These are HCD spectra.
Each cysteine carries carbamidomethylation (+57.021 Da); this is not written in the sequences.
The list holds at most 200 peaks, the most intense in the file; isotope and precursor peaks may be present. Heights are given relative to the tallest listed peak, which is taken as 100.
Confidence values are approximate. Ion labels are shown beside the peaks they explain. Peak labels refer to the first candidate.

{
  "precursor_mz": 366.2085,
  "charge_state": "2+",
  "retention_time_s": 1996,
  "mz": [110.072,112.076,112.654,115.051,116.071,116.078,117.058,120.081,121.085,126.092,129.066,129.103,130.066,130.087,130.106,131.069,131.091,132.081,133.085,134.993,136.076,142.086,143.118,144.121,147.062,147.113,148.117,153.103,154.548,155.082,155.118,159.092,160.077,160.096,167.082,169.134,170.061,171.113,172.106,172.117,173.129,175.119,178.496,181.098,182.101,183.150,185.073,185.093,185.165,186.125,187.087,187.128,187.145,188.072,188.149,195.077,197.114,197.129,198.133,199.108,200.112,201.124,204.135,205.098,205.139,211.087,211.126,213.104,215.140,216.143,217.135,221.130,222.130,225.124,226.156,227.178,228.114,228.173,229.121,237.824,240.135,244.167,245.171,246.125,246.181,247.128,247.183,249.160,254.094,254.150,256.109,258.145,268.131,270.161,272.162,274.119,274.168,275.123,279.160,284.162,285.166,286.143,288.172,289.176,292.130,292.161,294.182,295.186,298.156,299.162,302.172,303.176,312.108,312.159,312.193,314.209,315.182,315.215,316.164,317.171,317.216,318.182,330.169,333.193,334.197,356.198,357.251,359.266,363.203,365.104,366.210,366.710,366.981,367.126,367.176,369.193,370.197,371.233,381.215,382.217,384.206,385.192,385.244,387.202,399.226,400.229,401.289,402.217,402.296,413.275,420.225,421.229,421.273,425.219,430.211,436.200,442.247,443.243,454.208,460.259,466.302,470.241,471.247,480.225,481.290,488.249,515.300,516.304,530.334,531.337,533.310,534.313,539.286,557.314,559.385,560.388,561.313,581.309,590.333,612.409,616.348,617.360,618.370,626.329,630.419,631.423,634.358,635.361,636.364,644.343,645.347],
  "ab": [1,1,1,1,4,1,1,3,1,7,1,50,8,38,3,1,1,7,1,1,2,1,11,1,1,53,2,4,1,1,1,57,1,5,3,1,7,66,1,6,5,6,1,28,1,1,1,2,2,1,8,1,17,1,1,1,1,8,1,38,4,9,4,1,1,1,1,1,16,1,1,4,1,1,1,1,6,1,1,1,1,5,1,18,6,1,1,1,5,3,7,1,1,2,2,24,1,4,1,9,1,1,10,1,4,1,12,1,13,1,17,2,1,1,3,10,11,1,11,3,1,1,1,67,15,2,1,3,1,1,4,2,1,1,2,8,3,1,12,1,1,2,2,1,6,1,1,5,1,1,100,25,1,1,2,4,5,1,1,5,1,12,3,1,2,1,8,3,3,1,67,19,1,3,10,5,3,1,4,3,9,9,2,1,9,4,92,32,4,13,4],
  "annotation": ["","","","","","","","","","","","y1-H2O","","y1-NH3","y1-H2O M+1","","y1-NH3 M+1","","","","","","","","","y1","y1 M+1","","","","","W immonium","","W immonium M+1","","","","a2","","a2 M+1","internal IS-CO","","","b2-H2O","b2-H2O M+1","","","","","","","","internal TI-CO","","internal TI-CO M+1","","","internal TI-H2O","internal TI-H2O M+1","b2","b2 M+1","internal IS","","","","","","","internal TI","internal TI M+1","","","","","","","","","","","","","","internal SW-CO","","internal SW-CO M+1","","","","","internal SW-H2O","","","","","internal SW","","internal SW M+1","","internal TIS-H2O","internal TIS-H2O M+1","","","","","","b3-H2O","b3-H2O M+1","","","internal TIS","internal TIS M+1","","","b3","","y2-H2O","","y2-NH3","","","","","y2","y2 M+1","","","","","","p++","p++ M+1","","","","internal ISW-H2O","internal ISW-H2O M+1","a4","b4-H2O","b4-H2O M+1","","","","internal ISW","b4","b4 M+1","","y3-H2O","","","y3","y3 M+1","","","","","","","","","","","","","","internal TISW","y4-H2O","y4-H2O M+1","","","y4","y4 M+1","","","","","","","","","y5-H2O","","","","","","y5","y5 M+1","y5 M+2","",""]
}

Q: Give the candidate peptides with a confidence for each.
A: PTISWK
Confidence in the match: confident, 99%